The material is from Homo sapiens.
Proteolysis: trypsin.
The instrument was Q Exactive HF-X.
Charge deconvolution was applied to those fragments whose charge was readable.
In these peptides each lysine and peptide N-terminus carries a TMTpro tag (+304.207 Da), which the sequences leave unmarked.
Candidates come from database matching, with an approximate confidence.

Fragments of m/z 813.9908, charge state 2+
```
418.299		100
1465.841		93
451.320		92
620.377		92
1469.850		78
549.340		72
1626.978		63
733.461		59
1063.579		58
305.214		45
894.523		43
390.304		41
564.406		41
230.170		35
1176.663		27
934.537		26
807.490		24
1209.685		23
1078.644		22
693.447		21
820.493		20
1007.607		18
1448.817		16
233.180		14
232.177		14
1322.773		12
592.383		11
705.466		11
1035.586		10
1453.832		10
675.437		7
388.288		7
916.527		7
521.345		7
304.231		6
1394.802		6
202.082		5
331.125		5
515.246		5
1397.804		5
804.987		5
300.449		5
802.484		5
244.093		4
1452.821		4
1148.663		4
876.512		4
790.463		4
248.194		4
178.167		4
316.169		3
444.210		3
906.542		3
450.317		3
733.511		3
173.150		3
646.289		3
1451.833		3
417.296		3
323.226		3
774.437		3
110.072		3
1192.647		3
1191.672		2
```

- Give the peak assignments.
  418.299 → b1
451.320 → y1
620.377 → b3
549.340 → b2
1626.978 → precursor
733.461 → b4
1063.579 → b7
305.214 → intact tag
894.523 → y5
390.304 → a1
564.406 → y2
1176.663 → b8
934.537 → b6
807.490 → y4
1209.685 → y8
1078.644 → y7
693.447 → y3
820.493 → b5
1007.607 → y6
592.383 → a3
705.466 → a4
1035.586 → a7
675.437 → y3-H2O
916.527 → b6-H2O
521.345 → a2
202.082 → internal SN
331.125 → internal SNE
804.987 → precursor-H2O^2+
802.484 → b5-H2O
244.093 → internal NE
1148.663 → a8
876.512 → y5-H2O
790.463 → y4-NH3
316.169 → internal MAL
444.210 → internal LSNE
906.542 → a6
1191.672 → y8-H2O

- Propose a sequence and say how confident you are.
  LMALSNEIK
Match confidence: 99%